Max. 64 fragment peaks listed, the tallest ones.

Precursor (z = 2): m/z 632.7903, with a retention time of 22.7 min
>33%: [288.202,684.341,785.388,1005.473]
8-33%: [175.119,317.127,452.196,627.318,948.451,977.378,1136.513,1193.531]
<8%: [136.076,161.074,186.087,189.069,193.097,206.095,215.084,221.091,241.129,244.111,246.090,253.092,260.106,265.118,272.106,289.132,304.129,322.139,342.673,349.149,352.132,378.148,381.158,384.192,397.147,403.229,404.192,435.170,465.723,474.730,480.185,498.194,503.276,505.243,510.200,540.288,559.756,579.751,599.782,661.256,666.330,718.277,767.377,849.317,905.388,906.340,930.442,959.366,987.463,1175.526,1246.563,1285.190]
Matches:
1. AGMGYTGSHDLR 0.99
PTMs: none | Elemental formula: C52H81N17O18S | Calculated monoisotopic mass: 1263.5666 Da | Share of listed intensity explained: 85% | Bond coverage: 11 of 11 | Protein: Inosine-5'-monophosphate dehydrogenase (guaB, P65169)
Fragment assignments: 785.388 [y7] | 1005.473 [y9] | 684.341 [y6] | 288.202 [y2] | 948.451 [y8] | 1136.513 [y10] | 977.378 [b10] | 317.127 [b4] | 1193.531 [y11] | 175.119 [y1] | 627.318 [y5] | 540.288 [y4] | 987.463 [y9-H2O] | 474.730 [y8++] | 136.076 [immonium Y] | 403.229 [y3] | 1175.526 [y11-H2O] | 246.090 [GMG internal] | 767.377 [y7-H2O] | 193.097 [GY-CO internal] | 397.147 [GSHD internal] | 384.192 [y7-H2O++] | 189.069 [GM internal] | 253.092 [HD internal] | 559.756 [y10-H2O++] | 465.723 [y8-H2O++] | 930.442 [y8-H2O] | 289.132 [a4] | 260.106 [b3] | 352.132 [MGY internal] | 161.074 [GM-CO internal] | 265.118 [YT internal] | 666.330 [y6-H2O] | 304.129 [GYT-H2O internal] | 342.673 [y6++] | 959.366 [b10-H2O] | 322.139 [GYT internal] | 221.091 [GY internal]

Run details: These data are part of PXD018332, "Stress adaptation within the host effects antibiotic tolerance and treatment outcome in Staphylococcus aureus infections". This one is from Staphylococcus aureus. Insoluble protein fraction digested with trypsin by microwave-assisted digestion (60°C, 30 min), dried, dissolved in 0.1% formic acid; nanoAcquity UPLC coupled to Q Exactive, HCD fragmentation. Sample conditions: extract: insoluble protein fraction, trypsin digest. Protease: trypsin. Source instrument: Q Exactive.